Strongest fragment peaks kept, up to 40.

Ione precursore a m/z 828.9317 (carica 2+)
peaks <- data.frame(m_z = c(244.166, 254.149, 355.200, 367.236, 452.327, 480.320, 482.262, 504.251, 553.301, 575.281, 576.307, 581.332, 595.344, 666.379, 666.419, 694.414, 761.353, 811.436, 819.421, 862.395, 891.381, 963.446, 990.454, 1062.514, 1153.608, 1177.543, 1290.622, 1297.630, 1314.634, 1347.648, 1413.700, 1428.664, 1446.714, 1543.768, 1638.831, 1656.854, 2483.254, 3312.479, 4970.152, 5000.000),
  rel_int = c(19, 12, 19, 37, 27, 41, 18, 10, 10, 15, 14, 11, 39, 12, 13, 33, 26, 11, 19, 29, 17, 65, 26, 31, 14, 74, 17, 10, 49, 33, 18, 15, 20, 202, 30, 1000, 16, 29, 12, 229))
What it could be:
* IPVGIDITTGDAMEPK (confidence 0.99)
Precursor mass error: +2.9 ppm
Matched intensity: 71%
Backbone bonds with an ion: 9 of 15
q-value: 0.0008
Assigned peaks: y2 244.166; internal-PVG 254.149; y3-H2O 355.200; b4 367.236; a5 452.327; b5 480.320; internal-PVGID 482.262; y4 504.251; y5 575.281; b6 595.344; y10 1062.514; b12 1153.608; y11 1177.543; y12 1290.622; y13 1347.648; b14 1413.700; y14 1446.714; y15 1543.768; precursor 1656.854

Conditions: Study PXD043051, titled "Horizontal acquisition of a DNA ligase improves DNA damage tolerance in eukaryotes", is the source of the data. The sample comes from Adineta vaga. Conditions of this sample: material: whole animal soluble protein extract. The digesting enzyme was trypsin. The instrument used was timsTOF Pro.